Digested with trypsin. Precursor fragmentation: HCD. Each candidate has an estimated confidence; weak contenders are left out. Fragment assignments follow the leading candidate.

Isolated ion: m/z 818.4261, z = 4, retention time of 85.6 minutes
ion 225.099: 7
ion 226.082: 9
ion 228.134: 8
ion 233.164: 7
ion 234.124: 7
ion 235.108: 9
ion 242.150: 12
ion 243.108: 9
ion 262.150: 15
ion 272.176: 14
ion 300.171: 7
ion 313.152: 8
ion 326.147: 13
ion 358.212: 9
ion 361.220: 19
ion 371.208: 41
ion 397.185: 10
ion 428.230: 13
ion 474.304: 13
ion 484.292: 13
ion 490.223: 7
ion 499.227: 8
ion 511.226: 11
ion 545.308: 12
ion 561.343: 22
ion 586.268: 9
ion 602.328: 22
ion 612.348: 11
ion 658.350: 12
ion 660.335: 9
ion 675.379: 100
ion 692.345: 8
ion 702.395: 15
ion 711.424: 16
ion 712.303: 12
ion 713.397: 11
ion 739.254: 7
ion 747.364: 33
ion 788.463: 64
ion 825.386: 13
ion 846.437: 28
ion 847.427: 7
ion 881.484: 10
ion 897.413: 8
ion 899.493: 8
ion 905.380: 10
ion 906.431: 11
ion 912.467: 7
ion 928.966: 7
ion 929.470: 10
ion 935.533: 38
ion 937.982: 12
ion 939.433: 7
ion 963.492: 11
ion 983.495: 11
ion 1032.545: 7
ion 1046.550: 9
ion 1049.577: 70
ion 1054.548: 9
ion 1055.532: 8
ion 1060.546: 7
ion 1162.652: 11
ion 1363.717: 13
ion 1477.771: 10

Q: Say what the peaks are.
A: internal QV = 228.134, internal IQ = 242.150, y2 = 262.150, internal IW-CO = 272.176, internal IW = 300.171, internal PTN = 313.152, internal PNN = 326.147, y3 = 361.220, b3 = 371.208, internal PNNA = 397.185, internal WIQ = 428.230, y4 = 474.304, b4 = 484.292, internal PTNW = 499.227, internal PNNAN = 511.226, y5 = 561.343, b5 = 612.348, y6-NH3 = 658.350, y6 = 675.379, b6 = 711.424, y7 = 788.463, b8-H2O = 881.484, b8 = 899.493, y17-NH3^2 = 928.966, y17-NH3^2 iso1 = 929.470, y8 = 935.533, y9-NH3 = 1032.545, y9 = 1049.577, y10 = 1162.652, y12 = 1363.717, y13 = 1477.771

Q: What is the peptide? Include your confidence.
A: AIWIQVTSPTNWPNNANSNINFINSIVSR
Reliability: 0.99